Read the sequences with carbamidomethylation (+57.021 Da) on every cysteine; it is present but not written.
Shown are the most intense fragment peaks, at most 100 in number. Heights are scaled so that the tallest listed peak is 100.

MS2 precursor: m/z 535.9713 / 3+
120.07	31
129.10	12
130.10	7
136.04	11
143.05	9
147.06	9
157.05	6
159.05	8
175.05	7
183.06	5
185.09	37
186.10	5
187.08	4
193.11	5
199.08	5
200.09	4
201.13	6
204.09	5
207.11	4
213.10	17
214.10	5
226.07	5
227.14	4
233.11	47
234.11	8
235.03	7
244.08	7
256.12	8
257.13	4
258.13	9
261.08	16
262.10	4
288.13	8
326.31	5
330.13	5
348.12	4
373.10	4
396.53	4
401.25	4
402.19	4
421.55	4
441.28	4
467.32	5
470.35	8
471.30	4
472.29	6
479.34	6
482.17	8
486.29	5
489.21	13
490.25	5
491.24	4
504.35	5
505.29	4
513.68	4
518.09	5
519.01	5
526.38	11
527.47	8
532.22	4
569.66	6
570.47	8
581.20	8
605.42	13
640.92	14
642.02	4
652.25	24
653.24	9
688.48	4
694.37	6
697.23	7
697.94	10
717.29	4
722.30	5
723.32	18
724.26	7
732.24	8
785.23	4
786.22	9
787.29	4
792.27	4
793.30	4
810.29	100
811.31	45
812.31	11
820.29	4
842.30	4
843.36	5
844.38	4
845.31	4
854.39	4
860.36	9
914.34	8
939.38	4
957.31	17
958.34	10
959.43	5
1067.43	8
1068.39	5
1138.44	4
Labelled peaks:
mz,ion
147.06,y1+ +K
854.39,y7+
1067.43,y10+ +GGV
1138.44,y11+ +A
605.42,y12++ +A
640.92,y13++ +A
213.10,b2+ +IV
326.31,b3+ +L
129.10,y1-H2O+
723.32,y6-NH3+
185.09,a2+
724.26,y6-NH3+ isotope
1068.39,y10+ isotope
Possible sequences:
* IVLAAAGGVNHDELVK - 99%
Modifications: none; Elemental formula: C71H120N20O22; Calculated monoisotopic mass: 1604.8886 Da; Precursor error: +2.2 ppm; Matched intensity: 17%; Cleavages seen: 7 of 15; Measured neutral mass: 1604.892 Da

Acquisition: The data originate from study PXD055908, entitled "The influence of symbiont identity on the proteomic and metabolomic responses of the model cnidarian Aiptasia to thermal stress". The sample under study is from Exaiptasia diaphana. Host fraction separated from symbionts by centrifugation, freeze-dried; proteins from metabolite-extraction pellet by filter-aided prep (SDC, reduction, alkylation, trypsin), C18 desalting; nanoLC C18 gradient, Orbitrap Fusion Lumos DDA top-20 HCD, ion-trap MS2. Sample conditions: material: host tissue fraction (symbionts removed). Peptides were produced with trypsin as the protease. Peptides were fragmented with HCD and the spectra were recorded on Orbitrap Fusion Lumos. Fragment masses are of low resolution, good to about 0.5 m/z.